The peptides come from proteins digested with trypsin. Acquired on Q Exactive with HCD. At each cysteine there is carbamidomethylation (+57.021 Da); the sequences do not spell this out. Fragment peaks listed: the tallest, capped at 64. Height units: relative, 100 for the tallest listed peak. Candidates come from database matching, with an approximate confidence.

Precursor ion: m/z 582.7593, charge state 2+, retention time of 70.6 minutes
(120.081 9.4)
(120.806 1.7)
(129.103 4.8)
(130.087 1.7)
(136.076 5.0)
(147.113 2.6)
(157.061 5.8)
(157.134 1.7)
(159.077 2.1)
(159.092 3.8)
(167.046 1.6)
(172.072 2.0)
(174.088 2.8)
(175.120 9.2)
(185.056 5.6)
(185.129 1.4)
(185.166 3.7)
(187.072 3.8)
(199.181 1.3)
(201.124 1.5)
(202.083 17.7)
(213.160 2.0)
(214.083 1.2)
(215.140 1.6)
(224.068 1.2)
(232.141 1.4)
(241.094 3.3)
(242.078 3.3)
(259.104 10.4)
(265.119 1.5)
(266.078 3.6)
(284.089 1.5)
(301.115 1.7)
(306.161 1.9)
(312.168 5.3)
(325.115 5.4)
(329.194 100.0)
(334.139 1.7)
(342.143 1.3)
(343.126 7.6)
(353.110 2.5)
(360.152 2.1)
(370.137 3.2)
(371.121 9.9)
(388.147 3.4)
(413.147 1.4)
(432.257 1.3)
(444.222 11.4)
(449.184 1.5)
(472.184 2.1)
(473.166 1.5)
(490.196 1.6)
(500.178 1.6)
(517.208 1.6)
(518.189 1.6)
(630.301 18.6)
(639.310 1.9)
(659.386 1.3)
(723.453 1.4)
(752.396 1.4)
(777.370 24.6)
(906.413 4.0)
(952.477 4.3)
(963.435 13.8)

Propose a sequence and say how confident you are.
SNGEFWDPGR (confidence 0.99)

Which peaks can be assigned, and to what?
175.12 is y1, 232.14 is y2, 329.19 is y3, 444.22 is y4, 630.30 is y5, 777.37 is y6, 906.41 is y7, 963.44 is y8, 202.08 is b2, 259.10 is b3, 388.15 is b4, 312.17 is y3-NH3, 185.06 is b2-NH3, 241.09 is b3-H2O, 242.08 is b3-NH3, 370.14 is b4-H2O, 371.12 is b4-NH3, 517.21 is b5-H2O, 518.19 is b5-NH3, 174.09 is a2, 360.15 is a4, 159.08 is internal GE-CO, 172.07 is internal NG, 187.07 is internal GE, 301.12 is internal NGE, 334.14 is internal GEF, 449.18 is internal FWD, 120.08 is F immonium, 159.09 is W immonium

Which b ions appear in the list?
b2, b3 and b4.

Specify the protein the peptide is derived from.
CD109 antigen (CD109, Q6YHK3), residues 1023 to 1032.